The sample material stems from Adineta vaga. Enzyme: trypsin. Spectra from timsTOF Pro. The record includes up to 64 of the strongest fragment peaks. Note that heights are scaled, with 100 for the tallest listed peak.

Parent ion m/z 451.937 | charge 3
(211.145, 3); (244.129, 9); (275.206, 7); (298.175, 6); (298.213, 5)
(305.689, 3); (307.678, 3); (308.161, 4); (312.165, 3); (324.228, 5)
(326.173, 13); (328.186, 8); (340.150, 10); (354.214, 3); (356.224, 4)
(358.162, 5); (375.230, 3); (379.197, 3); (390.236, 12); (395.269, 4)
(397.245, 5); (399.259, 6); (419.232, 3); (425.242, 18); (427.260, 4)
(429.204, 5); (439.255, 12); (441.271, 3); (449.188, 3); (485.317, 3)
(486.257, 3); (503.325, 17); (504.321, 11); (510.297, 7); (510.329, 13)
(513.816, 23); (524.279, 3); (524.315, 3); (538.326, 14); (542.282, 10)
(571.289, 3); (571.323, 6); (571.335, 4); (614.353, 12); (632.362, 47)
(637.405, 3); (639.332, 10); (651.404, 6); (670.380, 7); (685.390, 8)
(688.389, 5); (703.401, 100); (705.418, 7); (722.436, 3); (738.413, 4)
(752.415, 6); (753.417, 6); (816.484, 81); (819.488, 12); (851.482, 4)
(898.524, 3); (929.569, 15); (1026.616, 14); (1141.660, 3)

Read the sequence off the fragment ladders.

Precursor: m/z 451.937; charge: 3+; neutral mass: 1352.789 Da.

The y series is read from the C-terminus and starts from water plus a proton (19.018):
y2 275.206: +256.188 = perhaps K + K
y3 390.236: +115.030 = D
y4 503.325: +113.089 = L/I
y5 632.362: +129.037 = E
y6 703.401: +71.039 = A
y7 816.484: +113.083 = L/I
y8 929.569: +113.085 = L/I
y9 1026.616: +97.047 = P
y10 1141.660: +115.044 = D
Whole peptide (MH+) minus the last y ion: 212.14 = possibly L/I + V (order not shown)

b-ion ladder, read starting at the N-terminus, from a single proton (1.007):
b? 328.186: +327.179 = a gap that this step does not resolve
b? 425.242: +97.056 = P
b? 538.326: +113.084 = L/I
b? 651.404: +113.078 = L/I
b? 722.436: +71.032 = A
b? 851.482: +129.046 = E

Sequence with mass gaps: {212.14}DPLLAELD{256.188}. L = Leu or Ile.

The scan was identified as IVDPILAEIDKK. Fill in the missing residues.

212.14 Da is IV, whose residues add up to 212.152.
256.188 Da is KK, whose residues add up to 256.190.
The whole peptide comes to 1352.792 Da, against 1352.789 measured.

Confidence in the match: 99%
Peak annotations: {"int. PI": 211.145, "int. DK": 244.129, "y2": 275.206, "int. ILA": 298.213, "y5-H2O++": 307.678, "int. PIL": 324.228, "int. DPI": 326.173, "b3": 328.186, "int. EID-H2O": 340.150, "int. EID": 358.162, "y3": 390.236, "int. PILA": 395.269, "a4": 397.245, "b4": 425.242, "int. DPIL": 439.255, "y4-H2O": 485.317, "int. EIDK": 486.257, "y4": 503.325, "a5": 510.329, "y9++": 513.816, "b5": 538.326, "y10++": 571.323, "y5-H2O": 614.353, "y5": 632.362, "b6": 651.404, "y6-H2O": 685.390, "y6": 703.401, "b7": 722.436, "y7": 816.484, "b8": 851.482, "y8": 929.569, "y9": 1026.616, "y10": 1141.660}